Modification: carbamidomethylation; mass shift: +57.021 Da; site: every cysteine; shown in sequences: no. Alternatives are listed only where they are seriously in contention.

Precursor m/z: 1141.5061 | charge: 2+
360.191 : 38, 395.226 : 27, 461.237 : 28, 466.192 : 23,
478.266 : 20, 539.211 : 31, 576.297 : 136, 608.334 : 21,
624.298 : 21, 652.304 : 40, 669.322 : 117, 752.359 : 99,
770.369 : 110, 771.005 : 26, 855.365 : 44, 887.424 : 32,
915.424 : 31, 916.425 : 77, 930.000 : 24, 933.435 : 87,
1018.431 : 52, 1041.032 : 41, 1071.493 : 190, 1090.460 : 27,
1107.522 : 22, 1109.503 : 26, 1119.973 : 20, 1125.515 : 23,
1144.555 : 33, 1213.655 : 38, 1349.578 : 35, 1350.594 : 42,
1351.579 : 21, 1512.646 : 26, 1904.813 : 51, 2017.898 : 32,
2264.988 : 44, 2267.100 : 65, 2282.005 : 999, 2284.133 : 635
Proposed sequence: YTLQYTYPYAYYM(ox)ESGPR (fairly high)
Elemental formula: C107H144N22O32S
Theoretical neutral mass: 2281.0038 Da
Precursor mass error: -2.7 ppm
Bond coverage: 7 of 17
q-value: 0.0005
Order not shown by the fragments: Y1-T2, Q4-Y5, P8-A10, Y12-R18
Peak identities: 360.191 = b3-H2O, 669.322 = b5, 752.359 = b6-H2O, 770.369 = b6, 855.365 = y7, 915.424 = b7-H2O, 933.435 = b7, 1018.431 = y8, 1109.503 = precursor-CH4SO++, 1349.578 = y11, 1512.646 = y12, 1904.813 = y15, 2017.898 = y16, 2282.005 = precursor

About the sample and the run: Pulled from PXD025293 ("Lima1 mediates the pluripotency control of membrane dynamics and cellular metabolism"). The sample analysed here came from Mus musculus. The sample: treatment: proximity-dependent biotinylation of Lima1 interactors; extract: anti-biotin antibody enrichment of biotinylated peptides. Proteins were proteolysed with trypsin. MS instrument: timsTOF Pro. Processing: isotope clusters collapsed and converted to charge 1; other peaks left as measured.